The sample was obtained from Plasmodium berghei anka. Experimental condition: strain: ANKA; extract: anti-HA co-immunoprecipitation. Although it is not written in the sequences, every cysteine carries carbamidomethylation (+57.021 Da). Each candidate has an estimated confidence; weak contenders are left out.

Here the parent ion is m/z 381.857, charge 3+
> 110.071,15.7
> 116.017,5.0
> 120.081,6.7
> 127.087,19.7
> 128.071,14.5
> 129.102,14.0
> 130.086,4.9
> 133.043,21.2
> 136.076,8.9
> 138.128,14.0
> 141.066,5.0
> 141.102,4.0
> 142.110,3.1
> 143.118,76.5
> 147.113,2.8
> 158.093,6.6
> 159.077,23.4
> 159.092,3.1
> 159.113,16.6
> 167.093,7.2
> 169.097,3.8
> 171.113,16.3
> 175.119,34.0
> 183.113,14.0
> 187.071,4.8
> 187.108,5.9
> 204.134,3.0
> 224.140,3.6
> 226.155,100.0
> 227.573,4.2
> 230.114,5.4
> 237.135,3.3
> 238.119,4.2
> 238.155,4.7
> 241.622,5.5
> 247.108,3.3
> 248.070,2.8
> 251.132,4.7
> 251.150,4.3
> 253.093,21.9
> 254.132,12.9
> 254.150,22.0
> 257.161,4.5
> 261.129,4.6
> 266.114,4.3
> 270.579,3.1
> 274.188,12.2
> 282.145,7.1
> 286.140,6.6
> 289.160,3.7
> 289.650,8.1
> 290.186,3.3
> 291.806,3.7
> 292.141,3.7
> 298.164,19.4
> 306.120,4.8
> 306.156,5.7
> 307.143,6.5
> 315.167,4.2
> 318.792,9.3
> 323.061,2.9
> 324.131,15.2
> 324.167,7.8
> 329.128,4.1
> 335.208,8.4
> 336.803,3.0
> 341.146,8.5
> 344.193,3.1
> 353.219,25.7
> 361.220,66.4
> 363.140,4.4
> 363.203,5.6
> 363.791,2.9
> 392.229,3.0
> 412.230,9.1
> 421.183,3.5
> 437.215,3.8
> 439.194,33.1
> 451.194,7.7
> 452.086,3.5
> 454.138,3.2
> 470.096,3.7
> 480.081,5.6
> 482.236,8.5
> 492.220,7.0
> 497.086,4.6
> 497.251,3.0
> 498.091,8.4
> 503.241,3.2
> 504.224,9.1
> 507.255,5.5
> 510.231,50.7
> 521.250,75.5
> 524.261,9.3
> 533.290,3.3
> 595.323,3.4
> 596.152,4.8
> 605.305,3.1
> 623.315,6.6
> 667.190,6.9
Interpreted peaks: y1 (175.119); y2 (274.188); y3 (361.220); y4 (521.250); y4^2 (261.129); b2 (187.108); b3 (324.167); b4 (439.194); b5 (510.231); b6 (623.315); y1-NH3 (158.093); y2-NH3 (257.161); y3-NH3 (344.193); y4-H2O (503.241); y4-NH3 (504.224); b2-H2O (169.097); b3-H2O (306.156); b4-H2O (421.183); b5-H2O (492.220); b6-H2O (605.305); a2 (159.113); a5 (482.236); a6 (595.323); int HDA (324.131); int HDAL (437.215); imm H (110.071); imm C(cam) (133.043)
Plausible peptides:
1. SVHDALCSVR [firm, 99%]
Mods: only the fixed ones; Chemical formula: C46H78N16O16S; Calculated monoisotopic mass: 1142.5502 Da; Explained intensity: 39%; Neutral mass: 1142.549 Da